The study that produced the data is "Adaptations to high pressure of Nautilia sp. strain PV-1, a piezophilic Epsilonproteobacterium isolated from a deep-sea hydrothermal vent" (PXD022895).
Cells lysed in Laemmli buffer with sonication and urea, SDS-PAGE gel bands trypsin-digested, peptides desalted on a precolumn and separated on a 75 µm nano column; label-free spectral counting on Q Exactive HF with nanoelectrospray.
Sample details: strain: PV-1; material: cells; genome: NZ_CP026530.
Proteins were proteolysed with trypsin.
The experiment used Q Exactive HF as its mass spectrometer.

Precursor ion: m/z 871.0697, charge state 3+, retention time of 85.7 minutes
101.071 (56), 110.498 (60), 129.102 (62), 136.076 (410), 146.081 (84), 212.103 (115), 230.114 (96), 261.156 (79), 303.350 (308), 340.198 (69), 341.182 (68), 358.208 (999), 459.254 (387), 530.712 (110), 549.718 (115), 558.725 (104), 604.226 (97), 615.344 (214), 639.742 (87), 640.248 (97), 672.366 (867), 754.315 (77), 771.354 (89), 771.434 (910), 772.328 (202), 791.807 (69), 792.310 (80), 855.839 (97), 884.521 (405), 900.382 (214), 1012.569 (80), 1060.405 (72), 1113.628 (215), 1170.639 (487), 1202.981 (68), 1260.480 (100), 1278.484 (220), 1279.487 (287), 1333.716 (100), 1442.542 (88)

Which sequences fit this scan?
#1 EGTFHAEQC[+57.0215]M[+15.9949]AYGTQIVGGVTPNK | 0.99

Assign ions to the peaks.
101.071 immonium Q, 129.102 y1-H2O, 136.076 immonium Y, 212.103 int PN, 230.114 int TQ, 261.156 y2, 340.198 y3-H2O, 341.182 y3-NH3, 358.208 y3, 459.254 y4, 530.712 b9^2, 604.226 b10^2, 615.344 y6, 639.742 b11^2, 640.248 b11^2 13C, 672.366 y7, 754.315 b7-H2O, 771.434 y8, 772.328 b7, 791.807 b14-NH3^2, 792.310 b14-NH3^2 13C, 855.839 b15-NH3^2, 884.521 y9, 900.382 b8, 1012.569 y10, 1060.405 b9, 1113.628 y11, 1170.639 y12, 1260.480 b11-H2O, 1278.484 b11, 1279.487 b11 13C, 1333.716 y13

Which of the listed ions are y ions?
y2, y3, y4, y6, y7, y8, y9, y10, y11, y12 and y13.